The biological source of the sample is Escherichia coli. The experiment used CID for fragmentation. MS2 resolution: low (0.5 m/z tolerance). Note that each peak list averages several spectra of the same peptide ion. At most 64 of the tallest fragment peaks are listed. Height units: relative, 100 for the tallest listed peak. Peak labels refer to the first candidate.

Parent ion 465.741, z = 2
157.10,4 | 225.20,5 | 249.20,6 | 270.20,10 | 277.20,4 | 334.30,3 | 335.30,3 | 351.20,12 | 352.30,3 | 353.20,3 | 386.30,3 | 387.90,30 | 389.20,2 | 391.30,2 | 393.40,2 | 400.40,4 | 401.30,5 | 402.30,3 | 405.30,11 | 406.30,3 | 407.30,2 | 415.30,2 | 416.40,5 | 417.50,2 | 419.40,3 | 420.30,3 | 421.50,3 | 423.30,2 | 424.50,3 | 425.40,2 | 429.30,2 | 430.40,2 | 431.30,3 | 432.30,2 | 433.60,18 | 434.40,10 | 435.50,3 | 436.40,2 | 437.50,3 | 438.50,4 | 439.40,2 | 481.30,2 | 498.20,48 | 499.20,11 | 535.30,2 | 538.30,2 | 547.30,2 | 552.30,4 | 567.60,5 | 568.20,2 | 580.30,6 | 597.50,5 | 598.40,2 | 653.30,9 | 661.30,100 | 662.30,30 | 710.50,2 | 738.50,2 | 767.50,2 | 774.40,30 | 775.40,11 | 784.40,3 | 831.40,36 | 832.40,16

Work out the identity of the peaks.
| m/z | ion |
|---|---|
| 351.20 | y3 +GM[Oxidation]K |
| 498.20 | y4 +F |
| 661.30 | y5 +Y |
| 774.40 | y6 +I |
| 387.90 | y6++ |
| 831.40 | y7 +G |
| 157.10 | b2 +VG |
| 270.20 | b3 +I |
| 580.30 | b5 +YF |
| 784.40 | b7 +GM[Oxidation] |
| 277.20 | y2-NH3 |
| 481.30 | y4-NH3 |
| 415.30 | b4-H2O |
| 405.30 | a4 |
| 552.30 | a5 |
| 352.30 | y3 iso1 |
| 499.20 | y4 iso1 |
| 662.30 | y5 iso1 |
| 775.40 | y6 iso1 |
| 832.40 | y7 iso1 |

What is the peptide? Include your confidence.
1. VGIYFGM[Oxidation]K | 0.99

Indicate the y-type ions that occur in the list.
y3, y4, y5, y6 and y7.

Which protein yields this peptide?
Tryptophan synthase beta chain (trpB, P0A879), residues 276 to 283.